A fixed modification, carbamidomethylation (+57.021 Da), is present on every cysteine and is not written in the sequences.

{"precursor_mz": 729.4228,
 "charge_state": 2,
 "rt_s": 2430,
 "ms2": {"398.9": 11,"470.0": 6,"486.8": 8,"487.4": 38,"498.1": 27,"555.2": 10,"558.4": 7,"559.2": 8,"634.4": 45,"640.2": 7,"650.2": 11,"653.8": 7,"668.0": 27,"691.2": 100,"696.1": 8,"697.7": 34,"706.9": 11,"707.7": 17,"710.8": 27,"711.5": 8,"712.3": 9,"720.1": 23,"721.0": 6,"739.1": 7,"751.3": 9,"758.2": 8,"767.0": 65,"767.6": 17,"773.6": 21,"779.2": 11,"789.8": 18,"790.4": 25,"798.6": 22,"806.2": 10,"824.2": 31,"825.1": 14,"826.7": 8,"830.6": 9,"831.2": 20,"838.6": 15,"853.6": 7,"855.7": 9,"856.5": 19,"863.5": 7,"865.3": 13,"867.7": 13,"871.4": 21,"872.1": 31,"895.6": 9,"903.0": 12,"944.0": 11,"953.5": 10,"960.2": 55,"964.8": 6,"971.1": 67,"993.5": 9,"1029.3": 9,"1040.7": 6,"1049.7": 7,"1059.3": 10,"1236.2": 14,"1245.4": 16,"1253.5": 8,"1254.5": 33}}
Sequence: VIADVGLVGFPSVGK
Certainty: confident, 99%
Not ruled out: -
Modifications: none; Precursor mass error: +1.4 ppm; Explained intensity: 51%; Cleavages seen: 9 of 14; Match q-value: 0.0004; Protein's organism: Trichococcus patagoniensis; Order taken from the database: V1-I2, A3-D4, P11-V13, G14-K15
Explained peaks:
m/z 398.9: b4
m/z 498.1: b5
m/z 555.2: b6
m/z 634.4: y6
m/z 640.2: a7
m/z 650.2: b7-H2O
m/z 668.0: b7
m/z 691.2: y7
m/z 720.1: parent-H2O++
m/z 739.1: a8
m/z 767.0: b8
m/z 790.4: y8
m/z 806.2: b9-H2O
m/z 824.2: b9
m/z 825.1: b9 iso1
m/z 960.2: y10
m/z 971.1: b10
m/z 1059.3: y11
m/z 1245.4: y13
m/z 1254.5: b13

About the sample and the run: Species of origin: Trichococcus patagoniensis. Sample details: strain: DSM 18806T; material: cells; treatment: growth at 0 °C; extract: French press lysate, in-gel tryptic digest; fraction: gel slice b. Protease: trypsin. Fragmentation was carried out by CID, with LTQ Orbitrap as the instrument. MS2 resolution: low (0.5 m/z tolerance).